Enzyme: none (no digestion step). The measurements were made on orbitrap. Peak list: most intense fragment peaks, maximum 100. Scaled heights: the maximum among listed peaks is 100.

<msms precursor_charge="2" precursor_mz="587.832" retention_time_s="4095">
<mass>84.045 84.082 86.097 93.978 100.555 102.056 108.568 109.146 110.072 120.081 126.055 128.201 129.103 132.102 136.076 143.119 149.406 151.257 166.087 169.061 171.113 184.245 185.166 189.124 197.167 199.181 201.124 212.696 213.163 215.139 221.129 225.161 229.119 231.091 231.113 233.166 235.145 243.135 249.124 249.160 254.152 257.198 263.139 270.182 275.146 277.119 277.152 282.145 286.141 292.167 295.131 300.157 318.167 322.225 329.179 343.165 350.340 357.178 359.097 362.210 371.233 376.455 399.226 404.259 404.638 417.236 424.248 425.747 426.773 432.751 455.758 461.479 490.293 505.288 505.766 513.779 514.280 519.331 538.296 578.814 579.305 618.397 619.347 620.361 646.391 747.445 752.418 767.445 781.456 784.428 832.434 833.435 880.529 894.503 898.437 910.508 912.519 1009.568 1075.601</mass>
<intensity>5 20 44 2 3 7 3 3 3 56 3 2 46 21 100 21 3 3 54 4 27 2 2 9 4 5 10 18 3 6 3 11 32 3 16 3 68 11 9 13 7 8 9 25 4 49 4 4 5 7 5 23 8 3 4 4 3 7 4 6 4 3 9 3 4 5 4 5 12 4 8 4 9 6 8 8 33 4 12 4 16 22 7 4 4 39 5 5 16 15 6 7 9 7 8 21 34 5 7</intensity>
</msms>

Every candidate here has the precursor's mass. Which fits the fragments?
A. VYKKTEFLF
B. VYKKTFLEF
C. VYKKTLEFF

The answer is B, VYKKTFLEF.

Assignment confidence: 99%
Peak annotations:
y1 +F: 166.087
y2 +E: 295.131
y6: 784.428
y7 +K: 912.519
y8^2 +Y: 538.296
b2 +VY: 263.139
b4 +KK: 519.331
b6 +TF: 767.445
b7 +L: 880.529
b8 +E: 1009.568
b8^2: 505.288
y2-H2O: 277.119
y7-H2O: 894.503
a2: 235.145
internal LE-CO: 215.139
internal TF-CO: 221.129
internal TF-H2O: 231.113
internal LE: 243.135
internal TF: 249.124
internal KK: 257.198
internal YK: 292.167
internal TFL: 362.210
imm. E-H2O: 84.045
imm. K-NH3: 84.082
imm. L/I: 86.097
imm. E: 102.056
imm. F: 120.081
imm. Y: 136.076